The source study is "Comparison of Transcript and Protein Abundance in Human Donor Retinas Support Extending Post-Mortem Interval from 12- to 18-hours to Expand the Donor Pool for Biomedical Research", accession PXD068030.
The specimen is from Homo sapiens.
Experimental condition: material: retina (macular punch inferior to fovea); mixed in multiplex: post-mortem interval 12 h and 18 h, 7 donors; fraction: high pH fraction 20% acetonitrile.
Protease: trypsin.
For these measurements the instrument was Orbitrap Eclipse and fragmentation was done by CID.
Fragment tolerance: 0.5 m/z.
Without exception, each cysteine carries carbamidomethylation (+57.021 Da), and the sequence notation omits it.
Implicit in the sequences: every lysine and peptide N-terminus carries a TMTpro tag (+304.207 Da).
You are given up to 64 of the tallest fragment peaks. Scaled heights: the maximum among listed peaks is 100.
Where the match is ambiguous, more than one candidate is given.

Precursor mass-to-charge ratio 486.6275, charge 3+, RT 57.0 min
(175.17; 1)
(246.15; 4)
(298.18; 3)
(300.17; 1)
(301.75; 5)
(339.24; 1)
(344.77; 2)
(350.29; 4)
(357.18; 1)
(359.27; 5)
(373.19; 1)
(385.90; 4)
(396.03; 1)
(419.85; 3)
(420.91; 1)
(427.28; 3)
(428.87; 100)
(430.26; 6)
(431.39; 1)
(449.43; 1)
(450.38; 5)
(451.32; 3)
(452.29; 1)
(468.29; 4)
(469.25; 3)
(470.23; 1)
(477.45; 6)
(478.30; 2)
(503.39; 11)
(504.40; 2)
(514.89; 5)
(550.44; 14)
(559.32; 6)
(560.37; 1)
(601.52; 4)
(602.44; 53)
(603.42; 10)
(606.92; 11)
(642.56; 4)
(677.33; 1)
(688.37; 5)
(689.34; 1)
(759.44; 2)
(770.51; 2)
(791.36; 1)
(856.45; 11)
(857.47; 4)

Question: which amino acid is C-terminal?
The residue is arginine (R).

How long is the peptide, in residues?
Peptide length = 11 residues.

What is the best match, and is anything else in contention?
- VVVPAEEALAR (confidence 99%)

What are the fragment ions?
246.15 [y2+]; 359.27 [y3+]; 385.90 [b5++]; 419.85 [y8-H2O++]; 428.87 [y8++]; 430.26 [y4+]; 431.39 [y4+ iso1]; 450.38 [b6++]; 503.39 [b2+]; 504.40 [b2+ iso1]; 514.89 [b7++]; 550.44 [b8++]; 559.32 [y5+]; 560.37 [y5+ iso1]; 602.44 [b3+]; 603.42 [b3+ iso1]; 606.92 [b9++]; 642.56 [b10++]; 688.37 [y6+]; 689.34 [y6+ iso1]; 759.44 [y7+]; 770.51 [b5+]; 856.45 [y8+]; 857.47 [y8+ iso1]

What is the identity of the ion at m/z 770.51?
Ion b5+ is the peak at m/z 770.51: the first 5 residues (VVVPA), charge 1+.